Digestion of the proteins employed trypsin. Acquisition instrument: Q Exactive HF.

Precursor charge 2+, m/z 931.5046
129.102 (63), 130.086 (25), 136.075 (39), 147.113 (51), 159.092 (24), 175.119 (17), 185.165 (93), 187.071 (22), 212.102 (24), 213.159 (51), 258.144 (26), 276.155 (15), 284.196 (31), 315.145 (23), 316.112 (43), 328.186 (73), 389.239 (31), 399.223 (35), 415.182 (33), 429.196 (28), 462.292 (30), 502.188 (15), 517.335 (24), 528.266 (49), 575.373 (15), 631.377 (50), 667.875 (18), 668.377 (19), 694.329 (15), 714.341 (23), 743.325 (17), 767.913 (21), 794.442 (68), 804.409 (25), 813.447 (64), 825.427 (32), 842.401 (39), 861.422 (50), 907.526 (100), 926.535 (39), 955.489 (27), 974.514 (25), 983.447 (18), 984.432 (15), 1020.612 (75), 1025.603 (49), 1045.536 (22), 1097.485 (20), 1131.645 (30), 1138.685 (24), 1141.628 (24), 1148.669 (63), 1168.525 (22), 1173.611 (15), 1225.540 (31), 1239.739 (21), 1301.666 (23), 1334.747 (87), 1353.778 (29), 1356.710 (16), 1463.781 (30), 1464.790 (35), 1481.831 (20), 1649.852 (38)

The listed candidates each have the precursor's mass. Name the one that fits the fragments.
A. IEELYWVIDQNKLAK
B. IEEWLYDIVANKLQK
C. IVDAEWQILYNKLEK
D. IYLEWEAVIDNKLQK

Pick C, IVDAEWQILYNKLEK.

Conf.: firm
Peak assignments:
m/z 129.102: y1-H2O
m/z 130.086: y1-NH3
m/z 136.075: imm Y
m/z 147.113: y1
m/z 159.092: imm W
m/z 185.165: a2
m/z 187.071: int DA
m/z 213.159: b2
m/z 258.144: y2-H2O
m/z 276.155: y2
m/z 315.145: int WQ
m/z 316.112: int DAE
m/z 328.186: b3
m/z 389.239: y3
m/z 399.223: b4
m/z 415.182: int VDAE
m/z 517.335: y4
m/z 528.266: b5
m/z 631.377: y5
m/z 667.875: y10++
m/z 668.377: y10++ isotope
m/z 714.341: b6
m/z 767.913: y12++
m/z 794.442: y6
m/z 825.427: y13++
m/z 842.401: b7
m/z 907.526: y7
m/z 955.489: b8
m/z 1020.612: y8
m/z 1131.645: y9-NH3
m/z 1148.669: y9
m/z 1334.747: y10
m/z 1463.781: y11
m/z 1464.790: y11 isotope
m/z 1649.852: y13
Probable second peptide in the scan: HTGPGIMSMANAGPNTNGSQFFITTIK, charge 3, m/z 931.46; its peaks: y4 462.292, y5 575.373, b7 694.329, b10 983.447, b11 1097.485, y10 1141.628, b12 1168.525, b13 1225.540, y12 1356.710